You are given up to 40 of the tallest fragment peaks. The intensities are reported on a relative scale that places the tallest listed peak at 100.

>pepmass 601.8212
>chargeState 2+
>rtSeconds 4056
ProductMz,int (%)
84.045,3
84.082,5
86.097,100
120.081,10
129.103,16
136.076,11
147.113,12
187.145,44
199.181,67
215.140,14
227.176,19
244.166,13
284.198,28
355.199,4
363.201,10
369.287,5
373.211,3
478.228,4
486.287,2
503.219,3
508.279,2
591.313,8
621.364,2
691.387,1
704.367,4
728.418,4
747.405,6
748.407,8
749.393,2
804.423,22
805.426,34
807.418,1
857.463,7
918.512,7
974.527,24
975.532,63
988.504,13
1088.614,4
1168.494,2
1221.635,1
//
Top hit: TLMEELIEPK
ID confidence: secure, 99%
Other candidates: none in contention
PTMs: none
Elemental formula: C53H91N11O18S
Calculated monoisotopic mass: 1201.6264 Da
Mass error: +1.2 ppm
Cleavages seen: 6 of 9
Protein: Translocation protein SEC63, putative (PF3D7_1318800, Q8IEC8)
Protein's organism: Plasmodium falciparum
Observed mass: 1201.628 Da
Order not fixed by the main ion series: T1-L2, E5-I7
Assignments:
84.045,imm. E-H2O
84.082,imm. K-NH3
86.097,imm. L/I
129.103,y1-H2O
147.113,y1
187.145,a2
215.140,b2
244.166,y2
355.199,y3-H2O
373.211,y3
503.219,internal LMEE
728.418,y6
857.463,y7
988.504,y8

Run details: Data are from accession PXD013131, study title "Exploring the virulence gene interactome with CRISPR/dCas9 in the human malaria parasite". The sample derives from Plasmodium falciparum 3D7. Sample conditions: strain: 3D7. Cleaved with trypsin. Fragmentation: HCD; instrument: Q Exactive HF-X.